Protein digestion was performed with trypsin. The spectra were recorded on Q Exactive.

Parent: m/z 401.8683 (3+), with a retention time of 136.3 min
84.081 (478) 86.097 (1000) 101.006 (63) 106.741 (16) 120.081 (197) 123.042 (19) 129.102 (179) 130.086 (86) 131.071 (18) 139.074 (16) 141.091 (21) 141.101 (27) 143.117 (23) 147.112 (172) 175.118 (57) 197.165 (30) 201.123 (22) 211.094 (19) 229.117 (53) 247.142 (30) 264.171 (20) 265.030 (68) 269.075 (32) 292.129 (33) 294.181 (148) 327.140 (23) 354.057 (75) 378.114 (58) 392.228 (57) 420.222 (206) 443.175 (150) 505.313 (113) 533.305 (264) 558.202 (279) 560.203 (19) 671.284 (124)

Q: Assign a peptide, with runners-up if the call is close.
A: KYAGILDC(mmts)FK [99%]

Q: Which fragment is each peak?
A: y1 +K 147.11, y2 +F 294.18, y3 +C(mmts) 443.18, y4 +D 558.20, y5 +L 671.28, b4 420.22, b5 +I 533.31, y1-H2O 129.10, y1-NH3 130.09, y5-H2O(2+) 327.14, a2 264.17, a4 392.23, a5 505.31, int. LD-CO 201.12, int. LD 229.12, int. DC(mmts) 265.03, int. YAG 292.13, int. LDC(mmts) 378.11, Imm-K-NH3 84.08, Imm-L/I 86.10, Imm-F 120.08

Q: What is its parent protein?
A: ADP,ATP carrier protein 2 (PET9, P18239), residues 66 to 75.

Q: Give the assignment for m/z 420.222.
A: mz=420.222; ion=b4; description=the first 4 residues (KYAG), charge 1+

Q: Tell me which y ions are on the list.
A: y1, y2, y3, y4 and y5.

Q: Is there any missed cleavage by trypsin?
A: 1 (after K1).